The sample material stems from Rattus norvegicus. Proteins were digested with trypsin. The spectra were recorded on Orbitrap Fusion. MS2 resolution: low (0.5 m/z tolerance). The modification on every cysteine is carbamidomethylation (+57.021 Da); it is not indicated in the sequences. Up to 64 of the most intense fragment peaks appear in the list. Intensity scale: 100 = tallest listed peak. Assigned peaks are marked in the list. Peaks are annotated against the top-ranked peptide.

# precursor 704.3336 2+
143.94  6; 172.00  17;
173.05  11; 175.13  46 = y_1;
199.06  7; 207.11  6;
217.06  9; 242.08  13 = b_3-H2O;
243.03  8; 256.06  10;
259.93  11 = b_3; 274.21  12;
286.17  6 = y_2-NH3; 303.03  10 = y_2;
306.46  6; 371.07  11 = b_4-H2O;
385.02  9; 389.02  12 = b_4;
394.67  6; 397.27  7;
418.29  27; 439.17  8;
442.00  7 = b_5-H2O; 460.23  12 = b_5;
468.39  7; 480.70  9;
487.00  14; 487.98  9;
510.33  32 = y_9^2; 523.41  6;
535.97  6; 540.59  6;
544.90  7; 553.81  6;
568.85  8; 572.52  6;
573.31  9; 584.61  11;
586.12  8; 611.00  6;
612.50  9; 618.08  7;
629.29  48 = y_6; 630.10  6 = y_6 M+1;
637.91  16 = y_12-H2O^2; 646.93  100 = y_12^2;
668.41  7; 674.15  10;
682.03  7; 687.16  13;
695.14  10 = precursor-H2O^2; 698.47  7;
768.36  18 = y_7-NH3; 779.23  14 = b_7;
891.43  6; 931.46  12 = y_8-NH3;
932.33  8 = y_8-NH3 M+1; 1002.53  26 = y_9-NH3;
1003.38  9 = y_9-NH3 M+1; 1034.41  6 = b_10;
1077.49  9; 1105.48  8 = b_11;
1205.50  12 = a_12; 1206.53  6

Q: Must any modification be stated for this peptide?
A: Negative.

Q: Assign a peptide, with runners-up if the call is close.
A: DGSEAYRPGTAQR (confidence 0.99)

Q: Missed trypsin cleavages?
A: Missed sites: 0.